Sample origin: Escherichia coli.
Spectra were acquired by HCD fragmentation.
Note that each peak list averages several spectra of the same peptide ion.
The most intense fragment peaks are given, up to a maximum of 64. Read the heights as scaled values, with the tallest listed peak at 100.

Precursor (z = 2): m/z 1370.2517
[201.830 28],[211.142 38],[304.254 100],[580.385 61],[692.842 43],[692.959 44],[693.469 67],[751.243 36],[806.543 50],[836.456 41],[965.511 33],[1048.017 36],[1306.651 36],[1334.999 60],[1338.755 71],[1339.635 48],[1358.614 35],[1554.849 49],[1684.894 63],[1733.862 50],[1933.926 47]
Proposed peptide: AGKPLLIIAEDVEGEALATLVVNTM[Oxidation]R (confidence 60%)
Peak labels:
ion	m/z
y(16)	1733.86
y(18)	1933.93
b(6)	580.39
b(7)	693.47
b(8)	806.54
y(15)-CH4SO	1554.85